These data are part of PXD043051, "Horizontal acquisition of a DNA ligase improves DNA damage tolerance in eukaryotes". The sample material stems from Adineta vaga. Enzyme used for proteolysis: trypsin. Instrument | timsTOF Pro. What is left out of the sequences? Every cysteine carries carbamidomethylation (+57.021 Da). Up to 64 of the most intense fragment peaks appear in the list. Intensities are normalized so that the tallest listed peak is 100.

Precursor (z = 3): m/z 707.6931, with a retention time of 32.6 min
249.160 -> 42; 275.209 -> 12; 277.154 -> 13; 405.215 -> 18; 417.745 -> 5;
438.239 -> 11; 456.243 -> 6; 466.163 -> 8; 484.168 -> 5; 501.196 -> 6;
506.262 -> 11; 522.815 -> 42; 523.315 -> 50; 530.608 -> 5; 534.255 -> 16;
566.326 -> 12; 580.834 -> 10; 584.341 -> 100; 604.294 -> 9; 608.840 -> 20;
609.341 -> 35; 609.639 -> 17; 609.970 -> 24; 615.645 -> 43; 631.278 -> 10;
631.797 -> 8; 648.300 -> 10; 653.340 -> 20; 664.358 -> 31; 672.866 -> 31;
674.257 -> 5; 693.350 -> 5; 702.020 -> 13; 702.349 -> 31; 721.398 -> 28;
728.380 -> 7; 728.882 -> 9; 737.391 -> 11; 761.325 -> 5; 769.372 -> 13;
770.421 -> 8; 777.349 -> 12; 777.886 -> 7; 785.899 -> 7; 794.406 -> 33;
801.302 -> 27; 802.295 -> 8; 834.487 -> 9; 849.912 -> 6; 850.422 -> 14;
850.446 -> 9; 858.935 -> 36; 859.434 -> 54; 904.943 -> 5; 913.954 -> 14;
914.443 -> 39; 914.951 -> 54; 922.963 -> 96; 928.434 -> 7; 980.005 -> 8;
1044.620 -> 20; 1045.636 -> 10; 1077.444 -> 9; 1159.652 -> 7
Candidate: YIQENEQGDPLIHPPDKK, probability 0.50; or YIQENEQGDPLLHPPDKK, probability 0.50
Peak identities (best match): 584.341 (y5) | 922.963 (y16^2) | 859.434 (y15^2 iso1) | 914.951 (y16-NH3^2 iso1) | 523.315 (y9^2 iso1) | 615.645 (y16^3) | 522.815 (y9^2) | 249.160 (a2) | 914.443 (y16-NH3^2) | 858.935 (y15^2) | 794.406 (y14^2) | 702.349 (parent-NH3^3 iso1) | 664.358 (y12-NH3^2) | 672.866 (y12^2) | 721.398 (y6) | 608.840 (y11^2) | 653.340 (y17^3) | 1044.620 (y9) | 405.215 (b3) | 534.255 (b4) | 913.954 (y16-H2O^2) | 850.422 (y15-NH3^2) | 277.154 (b2) | 702.020 (parent-NH3^3) | 769.372 (b13^2) | 566.326 (y5-H2O) | 777.349 (b6) | 275.209 (y2) | 506.262 (a4) | 438.239 (internal PPDK) | 737.391 (y13^2) | 648.300 (b5) | 631.278 (b5-NH3) | 728.882 (y13-NH3^2) | 1077.444 (b9) | 834.487 (y7) | 728.380 (y13-H2O^2) | 1159.652 (y10) | 785.899 (y14-NH3^2) | 501.196 (internal QENE) | 417.745 (y7^2)